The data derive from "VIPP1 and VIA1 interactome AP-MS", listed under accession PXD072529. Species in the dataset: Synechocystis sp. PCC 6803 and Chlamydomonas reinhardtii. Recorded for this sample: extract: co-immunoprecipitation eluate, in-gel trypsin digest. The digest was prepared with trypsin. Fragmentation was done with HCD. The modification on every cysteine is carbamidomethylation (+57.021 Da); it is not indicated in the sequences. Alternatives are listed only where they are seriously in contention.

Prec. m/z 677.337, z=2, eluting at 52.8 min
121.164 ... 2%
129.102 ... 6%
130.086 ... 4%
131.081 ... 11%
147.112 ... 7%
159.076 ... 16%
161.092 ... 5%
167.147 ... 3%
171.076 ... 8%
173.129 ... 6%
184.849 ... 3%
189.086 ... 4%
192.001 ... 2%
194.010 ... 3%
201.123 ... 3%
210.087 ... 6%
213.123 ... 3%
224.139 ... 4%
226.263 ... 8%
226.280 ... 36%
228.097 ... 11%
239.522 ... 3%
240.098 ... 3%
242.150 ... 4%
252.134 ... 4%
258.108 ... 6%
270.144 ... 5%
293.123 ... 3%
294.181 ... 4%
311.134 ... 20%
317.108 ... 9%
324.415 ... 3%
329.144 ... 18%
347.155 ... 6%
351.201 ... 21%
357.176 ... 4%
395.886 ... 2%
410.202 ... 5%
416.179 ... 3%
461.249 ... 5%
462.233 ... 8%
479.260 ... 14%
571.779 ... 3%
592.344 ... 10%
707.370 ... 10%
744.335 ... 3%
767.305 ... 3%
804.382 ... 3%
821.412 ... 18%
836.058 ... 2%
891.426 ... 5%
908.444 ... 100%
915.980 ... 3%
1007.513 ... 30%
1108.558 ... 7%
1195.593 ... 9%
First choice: ASSTVSNDIQGFK (very high)
Modifications: none; Intensity explained: 73%; Bonds covered: 11 of 12; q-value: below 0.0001; Protein: Ribosomal protein S1 homologue (S1, Q70DX8); Protein's organism: Chlamydomonas reinhardtii; Neutral mass: 1352.659 Da; Order not fixed by the main ion series: A1-S2
Annotated peaks:
m/z 147.11: y(1)
m/z 294.18: y(2)
m/z 351.20: y(3)
m/z 479.26: y(4)
m/z 592.34: y(5)
m/z 707.37: y(6)
m/z 821.41: y(7)
m/z 908.44: y(8)
m/z 1007.51: y(9)
m/z 1108.56: y(10)
m/z 1195.59: y(11)
m/z 159.08: b(2)
m/z 347.16: b(4)
m/z 129.10: y(1)-18
m/z 130.09: y(1)-17
m/z 461.25: y(4)-18
m/z 462.23: y(4)-17
m/z 804.38: y(7)-17
m/z 891.43: y(8)-17
m/z 228.10: b(3)-18
m/z 329.14: b(4)-18
m/z 131.08: a(2)
m/z 161.09: int. ST-28
m/z 171.08: int. ST-18
m/z 173.13: int. TV-28
m/z 189.09: int. ST
m/z 201.12: int. TV
m/z 242.15: int. IQ
m/z 317.11: int. SND
m/z 357.18: int. DIQ
m/z 416.18: int. VSND